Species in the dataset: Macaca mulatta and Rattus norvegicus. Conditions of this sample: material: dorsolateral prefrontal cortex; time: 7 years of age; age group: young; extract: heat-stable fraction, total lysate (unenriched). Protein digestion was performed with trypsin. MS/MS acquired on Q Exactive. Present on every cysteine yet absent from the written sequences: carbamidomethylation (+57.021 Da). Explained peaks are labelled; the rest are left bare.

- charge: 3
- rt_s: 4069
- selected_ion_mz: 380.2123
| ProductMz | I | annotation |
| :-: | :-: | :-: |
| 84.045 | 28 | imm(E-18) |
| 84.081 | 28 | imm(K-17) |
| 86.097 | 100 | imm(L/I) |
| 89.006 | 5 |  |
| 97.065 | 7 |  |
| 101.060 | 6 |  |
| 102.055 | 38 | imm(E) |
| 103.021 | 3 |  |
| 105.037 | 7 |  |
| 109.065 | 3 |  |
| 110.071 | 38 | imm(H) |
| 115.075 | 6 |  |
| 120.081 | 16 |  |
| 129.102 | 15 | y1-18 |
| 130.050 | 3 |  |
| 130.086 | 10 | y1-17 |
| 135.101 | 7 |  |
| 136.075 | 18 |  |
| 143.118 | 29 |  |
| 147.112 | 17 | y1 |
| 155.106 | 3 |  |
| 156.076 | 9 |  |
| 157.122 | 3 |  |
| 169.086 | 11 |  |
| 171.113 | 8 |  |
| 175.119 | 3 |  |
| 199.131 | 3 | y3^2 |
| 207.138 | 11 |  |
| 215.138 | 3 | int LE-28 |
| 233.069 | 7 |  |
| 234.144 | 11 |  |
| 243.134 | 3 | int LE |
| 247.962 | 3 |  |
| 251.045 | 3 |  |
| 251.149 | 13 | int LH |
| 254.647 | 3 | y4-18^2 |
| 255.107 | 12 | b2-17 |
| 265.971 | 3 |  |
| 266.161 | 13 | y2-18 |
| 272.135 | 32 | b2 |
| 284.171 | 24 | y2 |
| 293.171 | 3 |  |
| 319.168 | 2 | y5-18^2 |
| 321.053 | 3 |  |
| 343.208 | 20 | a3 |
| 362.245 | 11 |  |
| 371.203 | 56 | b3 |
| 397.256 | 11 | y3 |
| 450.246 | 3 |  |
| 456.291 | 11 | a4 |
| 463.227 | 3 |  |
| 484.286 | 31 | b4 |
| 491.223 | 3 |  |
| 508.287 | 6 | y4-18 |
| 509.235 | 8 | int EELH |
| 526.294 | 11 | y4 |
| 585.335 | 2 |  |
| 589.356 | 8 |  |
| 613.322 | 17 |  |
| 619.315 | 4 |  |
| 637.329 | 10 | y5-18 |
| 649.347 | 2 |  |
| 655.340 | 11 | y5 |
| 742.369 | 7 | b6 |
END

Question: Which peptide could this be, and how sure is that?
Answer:
  DRVLEELHK - 0.99

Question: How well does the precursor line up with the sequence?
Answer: Computed m/z 380.2120, giving +0.7 ppm error.

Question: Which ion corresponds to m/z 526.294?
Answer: At m/z 526.294: y4, corresponding to the last 4 residues (ELHK), charge 1+.

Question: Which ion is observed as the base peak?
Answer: The ion observed at m/z 86.097 is imm(L/I). It represents the immonium ion of leucine or isoleucine.

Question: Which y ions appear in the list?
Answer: y1, y2, y3, y4 and y5.